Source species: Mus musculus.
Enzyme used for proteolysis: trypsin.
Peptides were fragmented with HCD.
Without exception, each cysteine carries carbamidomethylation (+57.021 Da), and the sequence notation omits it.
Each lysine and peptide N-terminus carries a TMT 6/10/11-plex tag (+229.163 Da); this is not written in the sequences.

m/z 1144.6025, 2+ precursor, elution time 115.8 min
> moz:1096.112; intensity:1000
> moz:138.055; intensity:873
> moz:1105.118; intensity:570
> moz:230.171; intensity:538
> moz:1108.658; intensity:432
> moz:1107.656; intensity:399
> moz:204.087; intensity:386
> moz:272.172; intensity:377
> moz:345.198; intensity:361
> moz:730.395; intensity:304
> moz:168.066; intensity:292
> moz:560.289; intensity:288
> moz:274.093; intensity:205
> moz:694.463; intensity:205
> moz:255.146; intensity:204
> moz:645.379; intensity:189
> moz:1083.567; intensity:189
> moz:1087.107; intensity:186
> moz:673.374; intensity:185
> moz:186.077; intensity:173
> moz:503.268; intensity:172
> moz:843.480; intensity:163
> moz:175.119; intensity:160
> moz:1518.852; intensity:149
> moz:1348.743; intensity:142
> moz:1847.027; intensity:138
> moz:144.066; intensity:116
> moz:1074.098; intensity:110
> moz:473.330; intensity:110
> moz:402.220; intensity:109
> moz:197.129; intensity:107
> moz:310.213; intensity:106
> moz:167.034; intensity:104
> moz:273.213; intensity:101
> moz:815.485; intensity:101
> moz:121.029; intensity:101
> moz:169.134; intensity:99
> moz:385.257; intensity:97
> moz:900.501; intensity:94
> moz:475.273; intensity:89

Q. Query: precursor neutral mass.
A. (m/z − 1.00728) × 2 = 2287.190 Da.

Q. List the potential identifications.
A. DGTGLGLGGGS(+79.97)PGASTPVLLPR
Confidence: high

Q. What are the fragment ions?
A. tag ion = 230.171, y11 13C = 1108.658, y11 = 1107.656, y2 = 272.172, b1 = 345.198, b6 = 730.395, b4 = 560.289, y6 = 694.463, y2-NH3 = 255.146, a5 = 645.379, b11-H3PO4 = 1083.567, b5 = 673.374, b3 = 503.268, b7 = 843.480, y1 = 175.119, b2 = 402.220, internal PVL = 310.213, a7 = 815.485, y3 = 385.257, b8 = 900.501, a3 = 475.273